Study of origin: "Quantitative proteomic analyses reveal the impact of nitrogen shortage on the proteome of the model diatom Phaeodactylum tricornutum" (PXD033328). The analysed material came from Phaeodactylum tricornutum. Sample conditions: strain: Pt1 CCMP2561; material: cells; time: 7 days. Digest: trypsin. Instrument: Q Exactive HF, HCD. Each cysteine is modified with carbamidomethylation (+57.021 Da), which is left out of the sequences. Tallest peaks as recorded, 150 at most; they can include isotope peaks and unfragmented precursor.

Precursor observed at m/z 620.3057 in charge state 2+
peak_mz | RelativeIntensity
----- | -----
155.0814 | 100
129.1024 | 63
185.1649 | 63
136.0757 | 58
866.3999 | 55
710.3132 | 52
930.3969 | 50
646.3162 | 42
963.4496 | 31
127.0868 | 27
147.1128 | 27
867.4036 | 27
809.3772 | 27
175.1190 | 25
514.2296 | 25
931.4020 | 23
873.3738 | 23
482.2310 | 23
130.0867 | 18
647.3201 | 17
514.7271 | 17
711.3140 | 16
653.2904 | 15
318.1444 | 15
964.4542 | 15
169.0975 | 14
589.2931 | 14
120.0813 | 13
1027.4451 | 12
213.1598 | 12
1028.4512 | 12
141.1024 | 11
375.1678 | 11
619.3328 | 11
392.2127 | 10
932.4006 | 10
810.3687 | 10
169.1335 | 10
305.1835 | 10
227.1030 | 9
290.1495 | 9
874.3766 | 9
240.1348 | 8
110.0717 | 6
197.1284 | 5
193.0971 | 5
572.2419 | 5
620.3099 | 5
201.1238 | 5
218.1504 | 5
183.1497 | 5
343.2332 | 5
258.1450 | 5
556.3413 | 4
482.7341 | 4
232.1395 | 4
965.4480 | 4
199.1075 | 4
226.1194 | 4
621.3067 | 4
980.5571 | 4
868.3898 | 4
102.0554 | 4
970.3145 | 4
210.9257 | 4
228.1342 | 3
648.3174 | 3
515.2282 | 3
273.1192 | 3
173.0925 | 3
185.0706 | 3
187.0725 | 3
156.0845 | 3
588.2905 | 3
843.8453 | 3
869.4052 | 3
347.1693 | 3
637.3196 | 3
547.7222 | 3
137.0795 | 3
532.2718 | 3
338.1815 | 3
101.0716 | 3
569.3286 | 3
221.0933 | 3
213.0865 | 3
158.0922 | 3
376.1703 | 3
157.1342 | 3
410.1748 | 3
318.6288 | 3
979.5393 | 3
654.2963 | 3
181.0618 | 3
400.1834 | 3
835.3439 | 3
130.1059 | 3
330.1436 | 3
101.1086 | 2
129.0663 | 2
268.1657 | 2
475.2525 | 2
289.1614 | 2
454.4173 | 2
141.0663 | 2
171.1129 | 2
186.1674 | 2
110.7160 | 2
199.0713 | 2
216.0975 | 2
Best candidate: VIPGYGGGM[Oxidation]SSAK
P(correct): 0.99
Modifications: oxidation on M9; Theoretical neutral mass: 1238.5965 Da; Mass error: +0.3 ppm; Protein match: Enoyl-[acyl-carrier-protein] reductase (NADH) (PTTT1_LOCUS28402, A0A8J9S8F9); Organism: Phaeodactylum tricornutum; Precursor neutral mass: 1238.597 Da; Stretches of unproven order: V1-I2, G7-M9
Peak labels:
K immonium: 101.1086
y1-H2O: 129.1024
y1-NH3: 130.0867
y1-H2O+i: 130.1059
Y immonium: 136.0757
Y immonium+i: 137.0795
y1: 147.1128
a2: 185.1649
a2+i: 186.1674
y2-NH3: 201.1238
b2: 213.1598
y2: 218.1504
int. IPG: 268.1657
y3: 305.1835
y7-H2O(2+): 318.1444
int. PGYG: 375.1678
int. PGYG+i: 376.1703
y4: 392.2127
y5-CH4SO: 475.2525
y11-CH4SO(2+): 482.2310
y11-CH4SO(2+)+i: 482.7341
y11(2+): 514.2296
y11(2+)+i: 514.7271
y11(2+)+2i: 515.2282
y6-CH4SO: 532.2718
y7-CH4SO: 589.2931
y8-CH4SO: 646.3162
y8-CH4SO+i: 647.3201
y8-CH4SO+2i: 648.3174
y7: 653.2904
y7+i: 654.2963
y8: 710.3132
y8+i: 711.3140
y9-CH4SO: 809.3772
y10-CH4SO: 866.3999
y10-CH4SO+i: 867.4036
y9: 873.3738
y9+i: 874.3766
y10: 930.3969
y10+i: 931.4020
y10+2i: 932.4006
y11-CH4SO: 963.4496
y11-CH4SO+i: 964.4542
y11: 1027.4451
y11+i: 1028.4512